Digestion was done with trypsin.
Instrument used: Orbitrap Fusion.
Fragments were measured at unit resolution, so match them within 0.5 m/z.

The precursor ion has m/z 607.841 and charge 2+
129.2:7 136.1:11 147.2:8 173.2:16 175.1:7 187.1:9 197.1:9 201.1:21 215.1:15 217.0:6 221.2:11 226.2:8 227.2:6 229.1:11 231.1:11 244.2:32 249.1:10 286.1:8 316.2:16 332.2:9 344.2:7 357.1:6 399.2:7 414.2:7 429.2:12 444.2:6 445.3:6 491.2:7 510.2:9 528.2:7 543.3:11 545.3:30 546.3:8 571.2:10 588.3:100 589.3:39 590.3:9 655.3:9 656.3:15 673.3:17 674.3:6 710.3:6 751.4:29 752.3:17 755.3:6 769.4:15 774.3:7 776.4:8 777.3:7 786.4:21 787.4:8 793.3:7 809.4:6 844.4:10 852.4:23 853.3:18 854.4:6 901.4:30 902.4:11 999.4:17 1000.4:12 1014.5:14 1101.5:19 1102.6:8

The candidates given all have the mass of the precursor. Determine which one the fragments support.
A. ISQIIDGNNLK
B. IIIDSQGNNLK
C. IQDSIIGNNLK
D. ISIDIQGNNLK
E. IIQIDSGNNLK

D - ISIDIQGNNLK.

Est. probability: 99%
Ions assigned:
147.2: y_1
545.3: y_5
673.3: y_6
786.4: y_7
901.4: y_8
1014.5: y_9
1101.5: y_10
201.1: b_2
429.2: b_4
129.2: y_1-H2O
357.1: y_3-NH3
528.2: y_5-NH3
655.3: y_6-H2O
656.3: y_6-NH3
769.4: y_7-NH3
710.3: b_7-NH3
173.2: a_2
546.3: y_5 iso1
674.3: y_6 iso1
787.4: y_7 iso1
902.4: y_8 iso1
1102.6: y_10 iso1